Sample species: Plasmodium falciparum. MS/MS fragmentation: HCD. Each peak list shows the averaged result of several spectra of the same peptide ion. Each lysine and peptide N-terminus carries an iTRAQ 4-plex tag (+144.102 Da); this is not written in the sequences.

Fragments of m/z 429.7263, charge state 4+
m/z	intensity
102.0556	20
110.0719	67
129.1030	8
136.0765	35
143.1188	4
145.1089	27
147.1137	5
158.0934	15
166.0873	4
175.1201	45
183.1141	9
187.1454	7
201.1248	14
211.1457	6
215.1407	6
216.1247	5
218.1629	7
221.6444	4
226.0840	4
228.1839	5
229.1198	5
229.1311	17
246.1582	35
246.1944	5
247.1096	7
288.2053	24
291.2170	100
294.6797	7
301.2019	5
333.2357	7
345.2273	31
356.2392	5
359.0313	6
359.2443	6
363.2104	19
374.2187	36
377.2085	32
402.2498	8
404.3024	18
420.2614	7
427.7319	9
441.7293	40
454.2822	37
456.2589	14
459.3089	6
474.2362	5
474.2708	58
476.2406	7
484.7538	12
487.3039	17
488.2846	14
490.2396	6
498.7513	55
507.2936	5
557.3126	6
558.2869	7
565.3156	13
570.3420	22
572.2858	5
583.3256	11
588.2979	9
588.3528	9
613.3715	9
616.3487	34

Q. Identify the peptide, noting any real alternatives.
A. TLEQHENFVEVAR - firm, 99%

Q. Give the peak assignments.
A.
- 175.1201: y1
- 345.2273: y3
- 474.2708: y4
- 246.1582: b1
- 359.2443: b2
- 488.2846: b3
- 616.3487: b4
- 377.2085: b5^2
- 441.7293: b6^2
- 498.7513: b7^2
- 572.2858: b8^2
- 158.0934: y1-17
- 229.1311: y2-17
- 456.2589: y4-18
- 490.2396: b7-17^2
- 218.1629: a1
- 588.3528: a4
- 201.1248: int. VE-28
- 229.1198: int. VE
- 102.0556: imm. E
- 110.0719: imm. H
- 145.1089: tag ion

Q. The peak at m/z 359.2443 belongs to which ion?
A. Peak m/z 359.2443 -> b2: the first 2 residues (TL), charge 1+.